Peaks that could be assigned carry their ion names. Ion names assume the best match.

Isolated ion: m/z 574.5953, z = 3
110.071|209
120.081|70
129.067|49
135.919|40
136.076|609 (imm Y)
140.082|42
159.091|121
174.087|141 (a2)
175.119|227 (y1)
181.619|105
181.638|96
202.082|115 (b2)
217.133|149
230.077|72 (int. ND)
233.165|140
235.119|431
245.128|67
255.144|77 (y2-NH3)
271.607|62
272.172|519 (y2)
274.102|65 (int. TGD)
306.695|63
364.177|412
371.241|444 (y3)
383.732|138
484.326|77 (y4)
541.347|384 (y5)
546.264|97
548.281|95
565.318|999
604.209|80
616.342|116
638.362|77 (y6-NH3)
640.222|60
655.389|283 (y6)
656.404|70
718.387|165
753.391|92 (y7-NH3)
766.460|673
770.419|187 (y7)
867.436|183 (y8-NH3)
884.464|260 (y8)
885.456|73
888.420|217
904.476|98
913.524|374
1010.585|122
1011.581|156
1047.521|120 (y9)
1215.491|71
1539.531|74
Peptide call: NSTGDEAYNDNGLVPR
How sure: 99%
Lower-ranked matches: none found
PTMs: none
Elemental formula: C70H108N22O29
Theoretical neutral mass: 1720.7653 Da
Precursor error: -0.7 ppm
Bonds covered: 10 of 15
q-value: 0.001
Order not shown by the fragments: N1-S2, T3-A7

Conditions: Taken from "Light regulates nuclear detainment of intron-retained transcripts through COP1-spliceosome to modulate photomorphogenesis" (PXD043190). Sample species: Arabidopsis thaliana. The digesting enzyme was trypsin. Spectra from Orbitrap Fusion, fragmentation method HCD.